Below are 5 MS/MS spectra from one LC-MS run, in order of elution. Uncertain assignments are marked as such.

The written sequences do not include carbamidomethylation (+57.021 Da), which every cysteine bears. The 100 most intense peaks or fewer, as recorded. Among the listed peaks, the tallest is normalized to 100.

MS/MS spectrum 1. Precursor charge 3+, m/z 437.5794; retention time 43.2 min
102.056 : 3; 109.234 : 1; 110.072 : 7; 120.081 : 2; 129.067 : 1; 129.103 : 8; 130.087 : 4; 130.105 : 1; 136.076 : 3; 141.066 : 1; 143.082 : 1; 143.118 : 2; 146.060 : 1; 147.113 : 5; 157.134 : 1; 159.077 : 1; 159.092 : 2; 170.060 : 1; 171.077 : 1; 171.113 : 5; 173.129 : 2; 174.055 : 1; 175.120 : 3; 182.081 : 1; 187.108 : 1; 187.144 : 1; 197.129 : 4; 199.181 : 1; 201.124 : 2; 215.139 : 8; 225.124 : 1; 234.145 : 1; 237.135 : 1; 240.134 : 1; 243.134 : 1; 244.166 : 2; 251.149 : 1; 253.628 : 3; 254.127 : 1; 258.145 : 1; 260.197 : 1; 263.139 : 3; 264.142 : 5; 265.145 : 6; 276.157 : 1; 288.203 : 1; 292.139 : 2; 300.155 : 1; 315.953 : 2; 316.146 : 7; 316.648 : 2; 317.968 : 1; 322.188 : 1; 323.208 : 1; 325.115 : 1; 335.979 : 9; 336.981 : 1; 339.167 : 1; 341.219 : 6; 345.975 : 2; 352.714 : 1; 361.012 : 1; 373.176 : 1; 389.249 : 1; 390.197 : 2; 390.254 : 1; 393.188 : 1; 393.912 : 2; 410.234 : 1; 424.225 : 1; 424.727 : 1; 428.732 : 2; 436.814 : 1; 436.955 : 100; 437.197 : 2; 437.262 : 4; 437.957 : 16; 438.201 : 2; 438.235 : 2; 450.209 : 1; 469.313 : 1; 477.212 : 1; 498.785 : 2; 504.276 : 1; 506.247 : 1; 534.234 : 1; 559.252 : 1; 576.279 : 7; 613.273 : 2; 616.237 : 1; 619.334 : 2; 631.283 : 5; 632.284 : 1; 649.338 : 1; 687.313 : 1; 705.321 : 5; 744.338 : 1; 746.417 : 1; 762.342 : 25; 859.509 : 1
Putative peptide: NTVHLSW[Trp->Kynurenin]KPPK (confidence 0.75) or none of these (confidence 0.25)
Fragment annotation: 110.072: imm(H), 129.103: y1-H2O, 130.087: y1-NH3, 130.105: y1-H2O isotope, 147.113: y1, 159.092: imm(W), 171.113: y3²⁺, 244.166: y2, 323.208: y3-H2O, 341.219: y3, 469.313: y4, 498.785: y8²⁺, 746.417: y6, 859.509: y7

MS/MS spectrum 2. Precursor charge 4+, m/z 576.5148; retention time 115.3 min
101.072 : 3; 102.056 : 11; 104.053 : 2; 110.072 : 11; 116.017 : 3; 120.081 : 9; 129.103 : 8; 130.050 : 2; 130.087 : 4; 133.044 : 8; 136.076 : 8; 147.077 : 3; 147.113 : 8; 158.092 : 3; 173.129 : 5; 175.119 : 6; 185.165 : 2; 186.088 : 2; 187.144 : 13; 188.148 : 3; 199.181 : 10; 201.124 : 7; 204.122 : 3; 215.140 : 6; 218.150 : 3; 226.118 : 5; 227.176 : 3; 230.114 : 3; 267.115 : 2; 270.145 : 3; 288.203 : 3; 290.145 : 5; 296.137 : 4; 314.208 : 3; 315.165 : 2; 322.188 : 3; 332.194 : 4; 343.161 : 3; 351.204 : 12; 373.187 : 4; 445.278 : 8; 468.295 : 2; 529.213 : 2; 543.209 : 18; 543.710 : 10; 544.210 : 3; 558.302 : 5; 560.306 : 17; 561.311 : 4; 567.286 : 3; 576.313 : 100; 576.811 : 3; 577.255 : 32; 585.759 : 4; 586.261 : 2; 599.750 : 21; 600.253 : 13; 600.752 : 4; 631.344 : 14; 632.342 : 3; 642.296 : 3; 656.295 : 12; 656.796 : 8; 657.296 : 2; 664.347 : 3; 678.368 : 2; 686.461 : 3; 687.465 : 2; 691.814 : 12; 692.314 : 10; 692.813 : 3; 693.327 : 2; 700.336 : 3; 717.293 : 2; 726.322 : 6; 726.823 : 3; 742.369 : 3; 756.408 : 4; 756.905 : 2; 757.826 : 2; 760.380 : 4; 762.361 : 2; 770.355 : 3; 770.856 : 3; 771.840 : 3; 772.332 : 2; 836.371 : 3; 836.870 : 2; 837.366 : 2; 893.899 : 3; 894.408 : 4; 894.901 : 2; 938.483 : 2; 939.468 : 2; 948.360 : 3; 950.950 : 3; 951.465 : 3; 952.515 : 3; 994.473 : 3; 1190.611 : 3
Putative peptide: TGHYECAEHLIACEADLNAK picked at isotope +1 (confidence 0.99)
Modified residues: only the fixed ones
Elemental formula: C96H148N28O34S2
Matched intensity: 41%
From protein: Ankyrin repeat domain-containing protein 1 (ANKRD1, Q15327)
Fragment annotation: 102.056: imm(E), 110.072: imm(H), 129.103: y1-H2O, 130.087: y1-NH3, 133.044: imm(C(cam)), 136.076: imm(Y), 147.113: y1, 201.124: y2-NH3, 218.150: y2, 296.137: b3, 315.165: y3-NH3, 332.194: y3, 343.161: int(DLN), 445.278: y4, 543.209: b9²⁺, 543.710: b9²⁺ isotope, 544.210: b9²⁺ 2nd isotope, 560.306: y5, 561.311: y5 isotope, 599.750: b10²⁺, 600.253: b10²⁺ isotope, 600.752: b10²⁺ 2nd isotope, 631.344: y6, 632.342: y6 isotope, 656.295: b11²⁺, 656.796: b11²⁺ isotope, 657.296: b11²⁺ 2nd isotope, 691.814: b12²⁺, 692.314: b12²⁺ isotope, 692.813: b12²⁺ 2nd isotope, 742.369: y13²⁺, 760.380: y7, 948.360: b8

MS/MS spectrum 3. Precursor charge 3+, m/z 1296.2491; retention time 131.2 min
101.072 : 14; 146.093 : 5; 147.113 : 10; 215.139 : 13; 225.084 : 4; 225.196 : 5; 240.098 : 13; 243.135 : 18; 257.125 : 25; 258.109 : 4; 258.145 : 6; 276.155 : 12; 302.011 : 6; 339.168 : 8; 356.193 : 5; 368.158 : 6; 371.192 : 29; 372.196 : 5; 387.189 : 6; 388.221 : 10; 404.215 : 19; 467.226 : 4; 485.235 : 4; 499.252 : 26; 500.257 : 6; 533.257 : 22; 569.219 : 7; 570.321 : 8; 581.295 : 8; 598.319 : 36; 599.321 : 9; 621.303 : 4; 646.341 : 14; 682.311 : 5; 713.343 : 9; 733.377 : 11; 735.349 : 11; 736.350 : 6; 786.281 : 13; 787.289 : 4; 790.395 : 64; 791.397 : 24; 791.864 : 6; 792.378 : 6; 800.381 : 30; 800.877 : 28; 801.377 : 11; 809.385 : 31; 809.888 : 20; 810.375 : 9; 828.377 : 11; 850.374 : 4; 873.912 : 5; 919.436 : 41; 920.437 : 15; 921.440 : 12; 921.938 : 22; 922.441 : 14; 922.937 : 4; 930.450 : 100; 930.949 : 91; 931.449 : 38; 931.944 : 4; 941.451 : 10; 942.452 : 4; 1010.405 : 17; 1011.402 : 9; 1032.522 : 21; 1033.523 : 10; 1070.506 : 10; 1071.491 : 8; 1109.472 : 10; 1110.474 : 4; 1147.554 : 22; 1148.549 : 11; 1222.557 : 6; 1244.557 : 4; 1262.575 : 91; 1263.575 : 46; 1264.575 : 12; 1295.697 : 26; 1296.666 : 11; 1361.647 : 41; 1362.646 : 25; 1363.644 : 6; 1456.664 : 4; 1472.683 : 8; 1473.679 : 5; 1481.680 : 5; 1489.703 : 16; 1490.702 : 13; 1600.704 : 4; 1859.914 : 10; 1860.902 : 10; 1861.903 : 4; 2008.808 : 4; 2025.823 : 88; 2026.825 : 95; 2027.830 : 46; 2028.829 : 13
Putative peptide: unidentified

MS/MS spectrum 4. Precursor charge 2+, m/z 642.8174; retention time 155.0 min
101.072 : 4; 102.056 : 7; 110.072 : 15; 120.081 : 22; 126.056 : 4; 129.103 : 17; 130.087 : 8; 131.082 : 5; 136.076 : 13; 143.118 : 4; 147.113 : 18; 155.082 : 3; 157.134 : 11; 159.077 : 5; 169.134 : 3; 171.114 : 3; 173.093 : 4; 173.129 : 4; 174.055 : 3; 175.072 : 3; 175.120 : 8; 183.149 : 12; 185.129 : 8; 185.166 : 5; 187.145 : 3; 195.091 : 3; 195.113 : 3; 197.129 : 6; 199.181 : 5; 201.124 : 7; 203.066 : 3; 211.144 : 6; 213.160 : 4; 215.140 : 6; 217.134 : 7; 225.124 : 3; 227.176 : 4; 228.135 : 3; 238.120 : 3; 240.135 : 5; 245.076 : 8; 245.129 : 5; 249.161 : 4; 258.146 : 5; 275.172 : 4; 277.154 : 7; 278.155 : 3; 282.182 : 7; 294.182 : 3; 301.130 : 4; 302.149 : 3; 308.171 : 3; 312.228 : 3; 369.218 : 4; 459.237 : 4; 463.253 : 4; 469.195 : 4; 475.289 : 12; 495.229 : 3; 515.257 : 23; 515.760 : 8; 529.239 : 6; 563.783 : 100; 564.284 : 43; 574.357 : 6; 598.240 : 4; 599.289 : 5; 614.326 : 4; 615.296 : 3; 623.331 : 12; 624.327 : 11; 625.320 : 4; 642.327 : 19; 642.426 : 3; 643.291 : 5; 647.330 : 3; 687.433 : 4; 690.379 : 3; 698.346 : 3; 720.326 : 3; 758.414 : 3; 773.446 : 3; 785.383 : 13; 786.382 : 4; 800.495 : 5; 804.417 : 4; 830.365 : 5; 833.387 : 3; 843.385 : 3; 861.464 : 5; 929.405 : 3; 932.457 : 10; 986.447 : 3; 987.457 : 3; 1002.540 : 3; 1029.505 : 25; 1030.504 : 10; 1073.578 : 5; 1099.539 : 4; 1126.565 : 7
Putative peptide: GTPPFSVSW[Dioxidation]FK (confidence 0.90)
Modified residues: dioxidation on W9
Elemental formula: C62H85N13O17
Mass error: +1.3 ppm
Matched intensity: 49%
From protein: Titin (TTN, Q8WZ42)
Fragment annotation: 120.081: imm(F), 129.103: y1-H2O, 130.087: y1-NH3, 131.082: a2, 147.113: y1, 159.077: b2, 195.113: int(PP), 217.134: int(PF-CO), 228.135: a3, 238.120: b3-H2O, 245.129: int(PF), 277.154: y2-NH3, 278.155: y2-NH3 isotope, 294.182: y2, 495.229: y3-NH3, 515.257: y8²⁺, 515.760: y8²⁺ isotope, 563.783: y9²⁺, 564.284: y9²⁺ isotope, 599.289: y4, 698.346: y5, 785.383: y6, 786.382: y6 isotope, 932.457: y7, 1029.505: y8, 1030.504: y8 isotope, 1126.565: y9

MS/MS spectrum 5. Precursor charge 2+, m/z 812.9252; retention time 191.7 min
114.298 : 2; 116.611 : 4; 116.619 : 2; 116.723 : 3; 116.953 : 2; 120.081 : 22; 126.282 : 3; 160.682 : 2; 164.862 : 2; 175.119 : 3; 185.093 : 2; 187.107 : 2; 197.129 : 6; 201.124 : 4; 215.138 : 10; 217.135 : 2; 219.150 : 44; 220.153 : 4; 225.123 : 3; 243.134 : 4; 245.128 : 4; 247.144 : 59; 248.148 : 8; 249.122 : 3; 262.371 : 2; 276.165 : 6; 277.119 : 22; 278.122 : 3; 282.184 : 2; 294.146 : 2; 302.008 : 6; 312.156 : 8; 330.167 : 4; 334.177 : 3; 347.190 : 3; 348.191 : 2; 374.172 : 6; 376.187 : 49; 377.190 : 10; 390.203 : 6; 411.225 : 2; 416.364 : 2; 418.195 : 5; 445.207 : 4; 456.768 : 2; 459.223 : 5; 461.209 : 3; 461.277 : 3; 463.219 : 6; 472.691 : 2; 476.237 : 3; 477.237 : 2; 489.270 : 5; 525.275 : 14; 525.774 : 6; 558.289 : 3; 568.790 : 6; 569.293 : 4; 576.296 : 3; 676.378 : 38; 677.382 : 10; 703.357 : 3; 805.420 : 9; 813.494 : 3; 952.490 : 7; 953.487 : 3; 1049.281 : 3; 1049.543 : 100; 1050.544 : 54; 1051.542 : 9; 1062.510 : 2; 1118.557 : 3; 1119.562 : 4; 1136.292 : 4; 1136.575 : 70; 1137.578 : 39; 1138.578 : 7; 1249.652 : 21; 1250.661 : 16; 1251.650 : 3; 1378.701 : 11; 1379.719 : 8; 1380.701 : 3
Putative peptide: VFEISPFEPW[Trp->Kynurenin]ITR (confidence 0.85) or none of these (confidence 0.15)
Modified residues: oxidation to kynurenine on W10
Elemental formula: C78H113N17O21
Mass error: +3.8 ppm
Matched intensity: 87%
From protein: NADH dehydrogenase [ubiquinone] 1 alpha subcomplex subunit 9, mitochondrial (NDUFA9, Q16795)
Fragment annotation: 120.081: imm(F), 175.119: y1, 185.093: int(SP), 197.129: int(IT-H2O), 201.124: int(IS), 215.138: int(IT), 217.135: int(PF-CO), 219.150: a2, 220.153: a2 isotope, 225.123: int(EI-H2O), 243.134: int(EI), 245.128: int(PF), 247.144: b2, 248.148: b2 isotope, 249.122: int(FE-CO), 276.165: y2, 277.119: int(FE), 278.122: int(FE) isotope, 312.156: int(EIS-H2O), 330.167: int(EIS), 374.172: int(PFE), 376.187: b3, 377.190: b3 isotope, 390.203: int(FEI), 461.277: a4, 477.237: int(FEIS), 489.270: b4, 525.275: y8²⁺, 525.774: y8²⁺ isotope, 558.289: b5-H2O, 568.790: y9²⁺, 569.293: y9²⁺ isotope, 676.378: y5, 677.382: y5 isotope, 805.420: y6, 952.490: y7, 953.487: y7 isotope, 1049.543: y8, 1050.544: y8 isotope, 1051.542: y8 2nd isotope, 1118.557: y9-H2O, 1136.575: y9, 1137.578: y9 isotope, 1138.578: y9 2nd isotope, 1249.652: y10, 1250.661: y10 isotope, 1378.701: y11

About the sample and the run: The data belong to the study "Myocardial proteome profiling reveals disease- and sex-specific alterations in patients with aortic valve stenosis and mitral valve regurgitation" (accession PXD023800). Organism of origin: Homo sapiens. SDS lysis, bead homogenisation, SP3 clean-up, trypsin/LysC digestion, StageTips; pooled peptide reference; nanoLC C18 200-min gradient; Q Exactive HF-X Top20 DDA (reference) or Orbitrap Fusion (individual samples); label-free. The sample: run type: pooled QC; method: Q Exactive HF-X, label-free data-dependent acquisition, unfractionated. Proteins were proteolysed with trypsin. For these spectra the fragmentation method was HCD.